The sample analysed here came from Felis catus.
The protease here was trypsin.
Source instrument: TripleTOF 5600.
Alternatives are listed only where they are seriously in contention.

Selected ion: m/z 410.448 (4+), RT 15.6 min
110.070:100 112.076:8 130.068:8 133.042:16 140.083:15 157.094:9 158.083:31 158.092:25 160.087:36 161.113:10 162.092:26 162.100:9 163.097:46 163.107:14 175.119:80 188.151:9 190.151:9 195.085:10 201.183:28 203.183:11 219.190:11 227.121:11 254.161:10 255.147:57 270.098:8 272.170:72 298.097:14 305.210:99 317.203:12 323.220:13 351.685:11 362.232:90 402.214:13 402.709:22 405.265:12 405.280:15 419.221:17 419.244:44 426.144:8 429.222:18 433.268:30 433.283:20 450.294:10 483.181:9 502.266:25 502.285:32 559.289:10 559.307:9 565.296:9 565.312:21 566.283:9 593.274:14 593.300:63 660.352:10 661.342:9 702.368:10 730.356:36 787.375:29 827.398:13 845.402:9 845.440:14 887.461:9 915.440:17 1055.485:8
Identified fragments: {"175.119": "y1 +R", "272.170": "y2 +P", "419.244": "y3 +F", "566.283": "y4 +M(+15.99)", "362.232": "b1 +(+304.21)-G", "433.268": "b2 +A", "593.300": "b3 +C(+57.02)", "730.356": "b4 +H", "787.375": "b5 +G", "915.440": "b6 +Q", "158.092": "y1-17", "254.161": "y2-18", "255.147": "y2-17", "402.214": "y3-17", "1055.485": "b8-18", "405.280": "a2", "565.312": "a3", "702.368": "a4", "195.085": "internal HG", "298.097": "internal C(+57.02)H", "110.070": "H immonium", "133.042": "C(cam) immonium", "305.210": "cleaved tag"}
Potential peptides: {"(+304.21)-GAC(+57.02)HGQTGM(+15.99)FPR": "high, 99%"}
Mods: an iTRAQ 8-plex tag on the N-terminus, carbamidomethylation on C3 and oxidation on M9; Calculated mass: 1637.7709 Da; Cleavages seen: 10 of 11; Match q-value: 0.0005; Protein's organism: Felis catus; Order not fixed by the main ion series: T7-G8